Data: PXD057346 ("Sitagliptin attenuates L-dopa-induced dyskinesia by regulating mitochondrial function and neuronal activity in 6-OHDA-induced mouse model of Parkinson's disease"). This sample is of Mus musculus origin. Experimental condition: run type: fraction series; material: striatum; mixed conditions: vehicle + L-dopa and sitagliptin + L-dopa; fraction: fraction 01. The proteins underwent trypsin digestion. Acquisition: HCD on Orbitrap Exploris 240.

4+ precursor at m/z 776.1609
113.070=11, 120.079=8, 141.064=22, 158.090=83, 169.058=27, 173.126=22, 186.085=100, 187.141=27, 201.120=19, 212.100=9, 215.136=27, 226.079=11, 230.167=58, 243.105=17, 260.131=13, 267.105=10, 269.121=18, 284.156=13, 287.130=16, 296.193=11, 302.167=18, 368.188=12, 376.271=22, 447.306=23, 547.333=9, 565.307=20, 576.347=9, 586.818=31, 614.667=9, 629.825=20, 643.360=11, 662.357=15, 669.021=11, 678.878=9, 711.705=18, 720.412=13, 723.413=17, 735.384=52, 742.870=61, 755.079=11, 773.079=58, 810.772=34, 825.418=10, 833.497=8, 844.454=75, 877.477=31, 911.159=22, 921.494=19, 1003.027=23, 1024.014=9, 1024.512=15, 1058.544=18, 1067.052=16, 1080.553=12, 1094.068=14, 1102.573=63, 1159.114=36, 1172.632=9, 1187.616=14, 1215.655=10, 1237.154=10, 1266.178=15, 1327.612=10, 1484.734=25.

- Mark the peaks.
  m/z 376.271: y1
m/z 447.306: y2
m/z 576.347: y3
m/z 723.413: y4
m/z 565.307: y7 2+
m/z 629.825: y8 2+
m/z 1484.734: y10
m/z 742.870: y10 2+
m/z 921.494: y11 2+
m/z 614.667: y11 3+
m/z 1003.027: y12 2+
m/z 669.021: y12 3+
m/z 1067.052: y13 2+
m/z 711.705: y13 3+
m/z 1102.573: y14 2+
m/z 735.384: y14 3+
m/z 1159.114: y15 2+
m/z 773.079: y15 3+
m/z 1215.655: y16 2+
m/z 810.772: y16 3+
m/z 1266.178: y17 2+
m/z 844.454: y17 3+
m/z 877.477: y18 3+
m/z 911.159: y19 3+
m/z 186.085: b2
m/z 243.105: b3
m/z 1058.544: y13-NH3 2+
m/z 1094.068: y14-NH3 2+
m/z 169.058: b2-NH3
m/z 226.079: b3-NH3
m/z 1080.553: b11-NH3
m/z 158.090: a2
m/z 173.126: int(TV-CO)
m/z 187.141: int(TI-CO)
m/z 201.120: int(TV)
m/z 215.136: int(TI)
m/z 269.121: int(GQT-H2O)
m/z 284.156: int(TVT-H2O)
m/z 287.130: int(GQT)
m/z 302.167: int(TVT)
m/z 720.412: int(AQYK[+229.1629])
m/z 120.079: F immonium
m/z 230.167: intact tag

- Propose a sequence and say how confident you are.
  NAGQTVTIIAQYK[+229.1629]PEEYSRFEAK[+229.1629] 99%

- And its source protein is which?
  Disks large homolog 4 (Dlg4, Q62108), residues 381 to 403.

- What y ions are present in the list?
  y1, y2, y3, y4, y7, y8, y10, y11, y12, y13, y14, y15, y16, y17, y18 and y19.

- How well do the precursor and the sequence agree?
  The computed m/z is 776.1723; the error is therefore -14.6 ppm.

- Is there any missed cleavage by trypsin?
  1 altogether: after R19.